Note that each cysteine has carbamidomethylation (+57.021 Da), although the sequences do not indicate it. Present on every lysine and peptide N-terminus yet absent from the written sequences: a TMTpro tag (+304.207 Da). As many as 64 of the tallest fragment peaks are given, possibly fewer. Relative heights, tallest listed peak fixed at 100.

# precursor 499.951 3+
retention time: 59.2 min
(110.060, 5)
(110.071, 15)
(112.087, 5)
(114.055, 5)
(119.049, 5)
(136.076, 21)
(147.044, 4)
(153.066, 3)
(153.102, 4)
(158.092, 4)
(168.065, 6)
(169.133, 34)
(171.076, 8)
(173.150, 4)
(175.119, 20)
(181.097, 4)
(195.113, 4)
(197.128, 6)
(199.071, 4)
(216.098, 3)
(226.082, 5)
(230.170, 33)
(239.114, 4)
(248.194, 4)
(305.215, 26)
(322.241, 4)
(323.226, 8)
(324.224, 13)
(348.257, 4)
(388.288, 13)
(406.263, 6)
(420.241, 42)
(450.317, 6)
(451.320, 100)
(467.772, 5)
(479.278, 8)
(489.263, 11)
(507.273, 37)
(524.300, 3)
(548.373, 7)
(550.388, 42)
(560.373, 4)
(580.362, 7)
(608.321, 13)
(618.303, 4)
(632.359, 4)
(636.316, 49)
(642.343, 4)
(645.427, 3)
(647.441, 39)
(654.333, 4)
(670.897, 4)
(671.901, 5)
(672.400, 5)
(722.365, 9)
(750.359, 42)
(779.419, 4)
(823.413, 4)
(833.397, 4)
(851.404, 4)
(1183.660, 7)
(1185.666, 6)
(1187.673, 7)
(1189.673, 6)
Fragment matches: 451.320 y1, 550.388 y2, 647.441 y3, 324.224 y3++, 420.241 b1, 507.273 b2, 636.316 b3, 750.359 b4, 851.404 b5, 489.263 b2-H2O, 618.303 b3-H2O, 833.397 b5-H2O, 479.278 a2, 608.321 a3, 722.365 a4, 823.413 a5, 169.133 int. PV-CO, 197.128 int. PV, 216.098 int. NT, 305.215 tag ion
Leading candidate: DSENTPVK (confident)
Modified residues: only the fixed ones | Formula: C52[13C]14H110N12[15N]4O22 | Intensity explained: 62% | Source protein: SWI/SNF complex subunit SMARCC1 (SMARCC1, Q92922) | Residues: 394-401 | Species: Homo sapiens | Measured neutral mass: 1496.831 Da | Order taken from the database: none

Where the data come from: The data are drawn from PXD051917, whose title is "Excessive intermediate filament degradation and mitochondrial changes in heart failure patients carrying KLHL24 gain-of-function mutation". Derived from Homo sapiens. Proteolysis was carried out with trypsin. The peptide ions were fragmented by HCD; the mass spectrometer was Orbitrap Exploris 480.